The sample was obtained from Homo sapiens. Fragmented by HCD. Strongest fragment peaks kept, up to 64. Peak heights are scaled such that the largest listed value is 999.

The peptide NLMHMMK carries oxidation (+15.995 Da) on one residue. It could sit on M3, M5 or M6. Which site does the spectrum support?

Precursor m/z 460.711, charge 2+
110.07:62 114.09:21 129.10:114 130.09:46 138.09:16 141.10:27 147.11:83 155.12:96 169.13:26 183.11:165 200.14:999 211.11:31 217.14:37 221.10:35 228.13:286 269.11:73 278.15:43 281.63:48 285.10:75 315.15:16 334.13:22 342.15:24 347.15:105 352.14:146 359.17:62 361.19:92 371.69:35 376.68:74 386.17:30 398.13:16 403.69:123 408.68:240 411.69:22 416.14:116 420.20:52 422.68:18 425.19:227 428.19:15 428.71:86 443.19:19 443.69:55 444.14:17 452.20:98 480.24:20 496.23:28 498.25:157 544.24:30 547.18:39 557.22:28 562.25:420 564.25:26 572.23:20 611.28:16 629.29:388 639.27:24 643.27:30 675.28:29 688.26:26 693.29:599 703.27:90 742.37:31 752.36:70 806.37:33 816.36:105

It is on M5, making the peptide NLMHM[Oxidation]MK. M5, not M6, is consistent with y2 at 278.15 and b5 at 643.27. A modification at M5 accounts for b3 at 359.17, y3 at 425.19 and y4 at 562.25, whereas one at M3 does not.

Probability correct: 99%
Annotation:
| m/z | ion |
|---|---|
| 200.14 | a2 |
| 693.29 | y5 |
| 562.25 | y4 |
| 629.29 | y5-CH4SO |
| 228.13 | b2 |
| 425.19 | y3 |
| 498.25 | y4-CH4SO |
| 403.69 | y6^2 |
| 416.14 | internal MHM[Oxidation] |
| 129.10 | y1-H2O |
| 347.15 | y5^2 |
| 452.20 | p-NH3^2 |
| 361.19 | y3-CH4SO |
| 428.71 | p-CH4SO^2 |
| 147.11 | y1 |
| 285.10 | internal HM[Oxidation] |
| 269.11 | internal MH |
| 110.07 | imm H |
| 359.17 | b3 |
| 281.63 | y4^2 |
| 130.09 | y1-NH3 |
| 278.15 | y2 |
| 547.18 | internal MHM[Oxidation]M |
| 371.69 | y6-CH4SO^2 |
| 806.37 | y6 |
| 742.37 | y6-CH4SO |
| 211.11 | b2-NH3 |
| 643.27 | b5 |
| 544.24 | y4-H2O |
| 496.23 | b4 |
| 342.15 | b3-NH3 |
| 315.15 | y5-CH4SO^2 |